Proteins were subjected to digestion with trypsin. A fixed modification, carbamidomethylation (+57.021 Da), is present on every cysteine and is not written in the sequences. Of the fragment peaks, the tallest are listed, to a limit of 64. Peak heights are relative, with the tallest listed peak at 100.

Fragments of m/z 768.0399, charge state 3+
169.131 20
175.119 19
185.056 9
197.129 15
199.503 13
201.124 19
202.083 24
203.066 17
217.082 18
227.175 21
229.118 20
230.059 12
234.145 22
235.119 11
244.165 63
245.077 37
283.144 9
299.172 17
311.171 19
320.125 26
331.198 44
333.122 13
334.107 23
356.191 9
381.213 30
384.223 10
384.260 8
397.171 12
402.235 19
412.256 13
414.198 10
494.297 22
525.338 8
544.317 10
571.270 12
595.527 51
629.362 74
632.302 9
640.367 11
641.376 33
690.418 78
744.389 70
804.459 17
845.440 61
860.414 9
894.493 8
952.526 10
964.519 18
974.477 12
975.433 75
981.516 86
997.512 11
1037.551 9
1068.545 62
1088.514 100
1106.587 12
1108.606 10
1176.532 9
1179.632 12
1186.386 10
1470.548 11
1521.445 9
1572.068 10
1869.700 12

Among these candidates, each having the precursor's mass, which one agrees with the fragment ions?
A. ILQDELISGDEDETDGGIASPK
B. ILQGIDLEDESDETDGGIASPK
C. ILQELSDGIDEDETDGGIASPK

Option B.

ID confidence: 0.99
Annotation:
227.175,b2
244.165,y2
299.172,internal LQG
331.198,y3
384.223,y4-H2O
384.260,a4
402.235,y4
412.256,b4
414.198,internal QGID
525.338,b5
629.362,y7
640.367,b6
744.389,y8
845.440,y9
974.477,y10
997.512,b9
1176.532,y12
Probably co-isolated: CNCNNHATACFFNPVLFSK/3 at m/z 767.67, with y2 234.145, y3 381.213, y4 494.297, y6 690.418, y7 804.459